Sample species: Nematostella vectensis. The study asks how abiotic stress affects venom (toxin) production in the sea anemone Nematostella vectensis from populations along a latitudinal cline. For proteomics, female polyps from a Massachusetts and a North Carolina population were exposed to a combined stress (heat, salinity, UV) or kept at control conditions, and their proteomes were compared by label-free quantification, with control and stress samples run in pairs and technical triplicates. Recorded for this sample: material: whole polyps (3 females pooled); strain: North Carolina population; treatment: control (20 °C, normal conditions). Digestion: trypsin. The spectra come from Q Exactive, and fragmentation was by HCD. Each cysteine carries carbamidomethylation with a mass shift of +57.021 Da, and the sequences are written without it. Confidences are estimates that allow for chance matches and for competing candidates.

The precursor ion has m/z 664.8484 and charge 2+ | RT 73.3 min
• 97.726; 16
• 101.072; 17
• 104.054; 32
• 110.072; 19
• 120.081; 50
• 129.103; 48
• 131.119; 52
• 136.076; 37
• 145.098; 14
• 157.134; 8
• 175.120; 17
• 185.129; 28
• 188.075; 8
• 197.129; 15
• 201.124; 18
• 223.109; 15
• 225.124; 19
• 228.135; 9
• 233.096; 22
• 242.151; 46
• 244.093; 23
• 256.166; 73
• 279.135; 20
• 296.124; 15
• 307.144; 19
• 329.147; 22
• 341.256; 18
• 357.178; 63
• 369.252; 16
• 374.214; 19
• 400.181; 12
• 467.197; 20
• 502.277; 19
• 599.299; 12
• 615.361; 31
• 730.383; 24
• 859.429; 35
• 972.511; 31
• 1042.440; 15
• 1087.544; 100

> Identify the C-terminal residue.
R = arginine.

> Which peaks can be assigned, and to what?
175.120 = y1; 374.214 = y3; 502.277 = y4; 615.361 = y5; 730.383 = y6; 859.429 = y7; 972.511 = y8; 1087.544 = y9; 242.151 = b2; 357.178 = b3; 599.299 = b5; 225.124 = b2-NH3; 101.072 = imm Q

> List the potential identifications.
LQDLEDLQAQR
Confidence: 0.99
Other possibilities: n/a

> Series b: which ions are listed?
b2, b3 and b5.